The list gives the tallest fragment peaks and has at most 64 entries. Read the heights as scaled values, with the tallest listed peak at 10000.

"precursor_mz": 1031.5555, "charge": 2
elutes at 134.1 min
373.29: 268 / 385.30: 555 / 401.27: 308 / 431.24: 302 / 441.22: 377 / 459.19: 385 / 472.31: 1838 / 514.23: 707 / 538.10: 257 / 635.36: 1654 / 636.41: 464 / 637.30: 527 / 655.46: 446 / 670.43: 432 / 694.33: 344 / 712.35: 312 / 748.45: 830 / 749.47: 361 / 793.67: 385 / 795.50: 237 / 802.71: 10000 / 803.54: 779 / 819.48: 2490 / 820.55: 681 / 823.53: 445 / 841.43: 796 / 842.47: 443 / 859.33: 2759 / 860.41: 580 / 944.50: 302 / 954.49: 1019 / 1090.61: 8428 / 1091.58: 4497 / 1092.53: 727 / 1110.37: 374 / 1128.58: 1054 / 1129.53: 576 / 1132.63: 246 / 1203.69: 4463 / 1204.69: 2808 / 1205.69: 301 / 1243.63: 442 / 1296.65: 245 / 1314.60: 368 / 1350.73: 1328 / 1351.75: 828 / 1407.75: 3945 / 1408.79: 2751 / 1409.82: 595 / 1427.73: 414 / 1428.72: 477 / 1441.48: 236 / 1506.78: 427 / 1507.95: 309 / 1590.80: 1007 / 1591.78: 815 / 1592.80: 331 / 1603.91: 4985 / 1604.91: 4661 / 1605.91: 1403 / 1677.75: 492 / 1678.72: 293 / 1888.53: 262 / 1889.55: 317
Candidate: ETDLPVGFIGVDALYSPIR
Conf.: 0.90
Elemental formula: C95H148N22O29; Precursor error: +8.8 ppm; Backbone bonds with an ion: 12 of 18; From protein: DNA-directed RNA polymerase subunit alpha (rpoA, Q6MJ36); Residues: 164-182; Measured neutral mass: 2061.096 Da; Residues the ladder does not order: E1-L4, G10-V11, P17-R19
Fragment annotation: 385.30 [y3], 431.24 [a4], 441.22 [b4-H2O], 459.19 [b4], 472.31 [y4], 635.36 [y5], 636.41 [y5 13C], 637.30 [b6-H2O], 655.46 [b6], 694.33 [b7-H2O], 712.35 [b7], 748.45 [y6], 749.47 [y6 13C], 802.71 [y15²⁺], 819.48 [y7], 820.55 [y7 13C], 841.43 [b8-H2O], 842.47 [b8-H2O 13C], 859.33 [b8], 860.41 [b8 13C], 944.50 [a9], 954.49 [b9-H2O], 1090.61 [y10], 1091.58 [y10 13C], 1128.58 [b11], 1129.53 [b11 13C], 1203.69 [y11], 1204.69 [y11 13C], 1243.63 [b12], 1296.65 [b13-H2O], 1314.60 [b13], 1350.73 [y12], 1351.75 [y12 13C], 1407.75 [y13], 1408.79 [y13 13C], 1427.73 [b14], 1506.78 [y14], 1507.95 [y14 13C], 1590.80 [b15], 1591.78 [b15 13C], 1603.91 [y15], 1604.91 [y15 13C], 1677.75 [b16], 1678.72 [b16 13C]

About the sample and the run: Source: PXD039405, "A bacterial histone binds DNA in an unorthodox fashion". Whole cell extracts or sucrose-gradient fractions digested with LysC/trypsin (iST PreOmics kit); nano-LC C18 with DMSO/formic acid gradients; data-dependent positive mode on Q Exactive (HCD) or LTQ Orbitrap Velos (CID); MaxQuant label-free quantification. Proteolysis was carried out with trypsin. Method used for fragmentation: CID. Fragments were measured at unit resolution, so match them within 0.5 m/z.